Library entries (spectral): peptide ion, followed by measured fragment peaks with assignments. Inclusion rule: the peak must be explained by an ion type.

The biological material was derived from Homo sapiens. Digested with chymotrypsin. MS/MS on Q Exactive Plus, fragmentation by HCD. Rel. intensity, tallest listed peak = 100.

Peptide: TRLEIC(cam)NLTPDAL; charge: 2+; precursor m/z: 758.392
102.055 10% imm. E
132.102 22% y1+
203.139 12% y2+
284.124 63% internal PDA
314.135 7% internal TPD
329.182 7% internal NLT
397.209 15% y4-H2O+
415.219 89% y4+
427.222 6% internal LTPD
500.284 11% b4+
516.267 15% y5+
542.775 12% b9-NH3++
551.291 19% b9++
613.371 12% b5+
648.321 7% b11-H2O++
773.399 8% b6+
887.440 22% b7+
972.530 19% a8+
1000.526 28% b8+
1073.578 34% a9+
1083.560 21% b9-H2O+
1101.572 100% b9+
1313.658 9% b11+
Estimated confidence: confident, 98%

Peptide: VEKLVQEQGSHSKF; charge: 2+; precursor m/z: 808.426
110.071 11% imm. H
201.124 27% a2+
216.135 24% internal SK
229.119 27% b2+
240.135 28% internal EK-H2O
258.145 10% internal EK
294.181 34% y2+
353.191 8% internal HSK
357.212 37% b3+
371.228 10% internal EKL
381.214 40% y3+
442.304 13% a4+
452.286 53% b4-H2O+
470.298 89% b4+
518.271 21% y4+
541.372 14% a5+
569.366 56% b5+
605.304 9% y5+
662.326 33% y6+
685.863 10% y12-NH3++
694.371 64% y12++
697.428 12% b6+
716.879 15% b13-H2O++
725.884 56% b13++
758.887 13% y13++
772.379 11% y7-H2O+
773.361 21% y7-NH3+
790.388 27% y7+
799.419 46% p-H2O++
826.454 11% b7+
919.429 46% y8+
1029.477 21% y9-H2O+
1030.467 42% y9-NH3+
1047.483 71% y9+
1098.579 10% b10+
1146.549 100% y10+
1259.630 72% y11+
1322.673 13% b12+
1387.713 17% y12+
Estimated confidence: confident, 99%

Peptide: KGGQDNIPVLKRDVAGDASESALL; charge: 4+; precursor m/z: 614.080
102.055 26% imm. E
132.102 85% y1+
157.133 6% internal AL-CO
159.076 8% internal AS
185.129 8% internal AL
189.087 20% internal SE-CO
197.129 7% internal PV
199.071 19% internal SE-H2O
217.082 28% internal SE
244.092 8% internal QD
245.186 36% y2+
286.103 22% internal SES-H2O
300.641 6% b6++
304.113 8% internal SES
405.708 11% b8++
486.233 8% b5+
583.242 8% b6-NH3+
588.653 14% b17+++
600.274 25% b6+
601.320 12% y6-H2O+
612.332 14% b18+++
641.341 18% b19+++
684.355 24% b20+++
696.338 6% b7-NH3+
707.363 100% y14-H2O++
713.361 69% b7+
737.041 8% b22+++
760.931 7% b14++
796.447 9% b15++
882.473 16% b17++
908.977 7% b18-H2O++
909.481 19% b9+
917.990 31% b18++
952.508 13% b19-H2O++
961.505 17% b19++
1014.505 5% y11-H2O+
1026.033 9% b20++
1060.539 18% b21-H2O++
1096.552 6% b22-NH3++
1105.062 19% b22++
Estimated confidence: confident, 99%

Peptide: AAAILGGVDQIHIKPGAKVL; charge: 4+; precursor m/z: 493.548
101.071 5% imm. Q
110.071 12% imm. H
115.050 5% internal GG
115.087 48% a2+
129.102 48% internal GV-CO
132.102 16% y1+
143.081 82% b2+
143.118 10% internal LG-CO
157.097 7% internal GV
157.133 61% internal AI-CO
171.112 15% internal LG
185.128 29% internal AI
199.180 23% internal IL-CO
200.139 5% internal AK
214.118 100% b3+
223.156 4% internal IH-CO
227.175 9% internal IL
228.134 12% internal LGG
231.171 5% y2+
244.092 12% internal DQ
251.150 11% internal IH
256.166 14% internal AAI
292.691 8% y6++
299.207 38% a4+
327.202 28% b4+
329.145 8% internal GGVD
354.214 14% internal KPGA
359.265 4% y3+
412.292 4% y4-H2O+
453.282 8% internal PGAKV
473.289 4% y13+++
481.809 13% y9++
511.303 11% y15+++
538.352 8% y10++
584.376 32% y6+
593.870 9% y11-NH3++
602.382 8% y11++
650.887 4% y12-H2O++
659.895 51% y12++
712.470 17% y7+
737.940 19% y14++
757.447 7% y15-H2O++
757.942 9% y15-NH3++
766.449 69% y15++
822.990 15% y16++
825.554 9% y8+
962.612 18% y9+
Estimated confidence: confident, 99%

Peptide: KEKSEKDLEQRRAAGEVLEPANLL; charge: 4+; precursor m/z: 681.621
102.055 3% imm. E
132.102 12% y1+
141.102 6% internal PA-CO
169.097 10% internal PA
228.134 8% b4-H2O++
240.134 8% b2-H2O+
245.186 20% y2+
258.145 2% b2+
283.140 41% internal PAN
386.240 3% b3+
396.226 2% internal PANL
510.293 9% y5-NH3+
527.322 3% y5+
619.329 3% b16+++
652.349 9% b17+++
677.371 5% p-NH3++++
677.616 3% p-NH3++++ 13C
690.043 13% b18+++
733.057 100% b19+++
765.409 20% b20+++
789.089 51% b21+++
827.102 92% b22+++
845.434 5% b7+
864.795 5% b23+++
978.019 3% b17++
1034.565 6% b18++
1087.556 2% b9+
1090.574 4% b19-NH3++
1099.083 33% b19++
1183.127 10% b21++
1240.158 6% b22++
Estimated confidence: confident, 99%

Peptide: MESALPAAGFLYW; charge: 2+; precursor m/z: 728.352
102.055 7% imm. E
104.053 14% imm. M
120.081 100% imm. F
136.075 72% imm. Y
159.091 17% imm. W
205.097 32% y1+
233.095 6% a2+
240.133 10% internal PAA
261.090 12% b2+
288.117 5% internal ESA
318.179 9% internal GFL
348.121 5% b3+
368.158 24% y2+
401.148 7% b4-H2O+
419.159 6% b4+
444.221 11% internal PAAGF
557.309 16% internal PAAGFL
743.371 6% a8+
771.362 7% b8+
828.385 7% b9+
924.451 7% y8+
975.461 10% b10+
Estimated confidence: confident, 99%